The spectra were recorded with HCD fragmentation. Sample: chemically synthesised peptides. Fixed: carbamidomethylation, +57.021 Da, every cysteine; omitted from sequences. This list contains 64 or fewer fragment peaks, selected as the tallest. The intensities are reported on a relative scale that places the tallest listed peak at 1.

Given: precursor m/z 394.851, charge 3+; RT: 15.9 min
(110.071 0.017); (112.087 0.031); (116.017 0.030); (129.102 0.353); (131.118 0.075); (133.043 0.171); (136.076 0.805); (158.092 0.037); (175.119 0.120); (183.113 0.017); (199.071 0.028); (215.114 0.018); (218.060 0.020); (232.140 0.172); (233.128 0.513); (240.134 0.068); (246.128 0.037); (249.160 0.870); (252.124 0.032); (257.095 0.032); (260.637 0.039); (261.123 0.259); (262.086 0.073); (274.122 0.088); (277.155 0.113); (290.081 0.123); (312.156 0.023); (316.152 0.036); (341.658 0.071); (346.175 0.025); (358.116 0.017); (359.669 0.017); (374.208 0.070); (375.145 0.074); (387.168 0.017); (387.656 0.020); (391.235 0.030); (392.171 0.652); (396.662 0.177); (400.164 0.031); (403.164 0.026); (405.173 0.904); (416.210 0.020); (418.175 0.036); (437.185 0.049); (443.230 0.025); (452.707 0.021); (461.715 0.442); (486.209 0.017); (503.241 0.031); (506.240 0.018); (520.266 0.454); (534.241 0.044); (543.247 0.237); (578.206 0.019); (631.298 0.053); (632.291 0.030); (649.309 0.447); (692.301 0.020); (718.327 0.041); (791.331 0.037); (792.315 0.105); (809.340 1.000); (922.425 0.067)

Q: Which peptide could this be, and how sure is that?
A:
1. PYICEKCGR (99%)

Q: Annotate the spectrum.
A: 112.087 -> immonium R-NH3 | 133.043 -> immonium C(cam) | 136.076 -> immonium Y | 158.092 -> y1-NH3 | 175.119 -> y1 | 215.114 -> y2-NH3 | 218.060 -> CG internal | 232.140 -> y2 | 233.128 -> a2 | 246.128 -> IC-CO internal | 249.160 -> YI-CO internal | 252.124 -> y4-NH3²⁺ | 260.637 -> y4²⁺ | 261.123 -> b2 | 262.086 -> CE-CO internal | 274.122 -> IC internal | 277.155 -> YI internal | 290.081 -> CE internal | 316.152 -> y5-H2O²⁺ | 374.208 -> b3 | 375.145 -> y3-NH3 | 392.171 -> y3 | 396.662 -> y6-NH3²⁺ | 400.164 -> CEK-H2O internal | 403.164 -> ICE internal | 405.173 -> y6²⁺ | 418.175 -> CEK internal | 437.185 -> YIC internal | 452.707 -> y7-H2O²⁺ | 461.715 -> y7²⁺ | 503.241 -> y4-NH3 | 506.240 -> a4 | 520.266 -> y4 | 534.241 -> b4 | 543.247 -> y8²⁺ | 578.206 -> CEKC internal | 631.298 -> y5-H2O | 649.309 -> y5 | 791.331 -> y6-H2O | 792.315 -> y6-NH3 | 809.340 -> y6 | 922.425 -> y7

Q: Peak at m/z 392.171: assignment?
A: For m/z 392.171, the assignment is y3: the last 3 residues (CGR), charge 1+.

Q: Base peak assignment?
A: m/z: 809.340 | Ion: y6 | Description: the last 6 residues (CEKCGR), charge 1+